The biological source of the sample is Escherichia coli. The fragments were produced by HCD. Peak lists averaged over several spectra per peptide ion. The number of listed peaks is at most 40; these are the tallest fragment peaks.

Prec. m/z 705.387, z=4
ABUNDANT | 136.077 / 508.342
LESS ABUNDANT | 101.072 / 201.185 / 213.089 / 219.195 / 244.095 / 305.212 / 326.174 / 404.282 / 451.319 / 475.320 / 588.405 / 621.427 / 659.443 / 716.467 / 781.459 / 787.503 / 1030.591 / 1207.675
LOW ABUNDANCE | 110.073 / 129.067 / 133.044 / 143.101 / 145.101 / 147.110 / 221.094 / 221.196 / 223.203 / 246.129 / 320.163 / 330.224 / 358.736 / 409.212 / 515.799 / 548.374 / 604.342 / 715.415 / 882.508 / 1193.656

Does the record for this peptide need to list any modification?
Yes, the following: an iTRAQ 8-plex tag on the N-terminus, carbamidomethylation on C18 and an iTRAQ 8-plex tag on K21.

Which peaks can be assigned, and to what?
immonium Q: 101.072
AG internal: 129.067
immonium C(cam): 133.044
immonium Y: 136.077
PD internal: 213.089
YG internal: 221.094
QD internal: 244.095
cleaved tag: 305.212
YGV internal: 320.163
PDL internal: 326.174
b1: 404.282
y1: 451.319
b2: 475.320
y2: 508.342
b3: 588.405
y8^2+: 604.342
y3: 621.427
b4: 659.443
b5: 716.467
y4: 781.459
b6: 787.503
y5: 882.508
b8: 1030.591
b9: 1193.656
y8: 1207.675

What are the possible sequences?
(itraq8)-VALAGAQDYYGVVPDLTC(cam)LGK(itraq8)
P(correct): 99%

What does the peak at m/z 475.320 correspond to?
The ion b2 gives the peak at m/z 475.320; it corresponds to the first 2 residues (VA), charge 1+.

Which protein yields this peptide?
Glutamate-1-semialdehyde 2,1-aminomutase (hemL, P23893), residues 245 to 265.